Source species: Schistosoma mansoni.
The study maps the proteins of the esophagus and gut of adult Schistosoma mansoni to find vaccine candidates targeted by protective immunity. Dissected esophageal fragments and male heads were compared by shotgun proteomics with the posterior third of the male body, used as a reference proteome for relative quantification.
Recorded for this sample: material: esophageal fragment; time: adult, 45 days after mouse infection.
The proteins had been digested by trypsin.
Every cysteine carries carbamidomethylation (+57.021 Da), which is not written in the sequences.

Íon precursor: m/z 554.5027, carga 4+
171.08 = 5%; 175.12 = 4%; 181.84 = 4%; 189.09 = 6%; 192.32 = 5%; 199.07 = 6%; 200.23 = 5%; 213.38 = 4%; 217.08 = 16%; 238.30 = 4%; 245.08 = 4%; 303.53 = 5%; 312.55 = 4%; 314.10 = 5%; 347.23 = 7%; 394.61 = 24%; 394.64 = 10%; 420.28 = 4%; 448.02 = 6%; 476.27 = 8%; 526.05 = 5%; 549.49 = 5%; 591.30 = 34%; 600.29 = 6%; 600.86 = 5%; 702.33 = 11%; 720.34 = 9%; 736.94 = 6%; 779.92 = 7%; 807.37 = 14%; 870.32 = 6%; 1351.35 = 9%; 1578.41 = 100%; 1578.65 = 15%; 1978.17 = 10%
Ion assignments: y3 = 347.23; y4 = 476.27; y5 = 591.30; b5 = 600.29; y6-H2O = 702.33; y6 = 720.34; y7 = 807.37
ID: LKNDEM[Oxidation]TKTDSESEDESLK
Confidence: fairly high, 90%
Elemental formula: C88H147N23O41S; Error: -1.3 ppm; Explained intensity: 23%; Measured neutral mass: 2213.982 Da; Order not shown by the fragments: L1-E5, M6-E12, S17-K19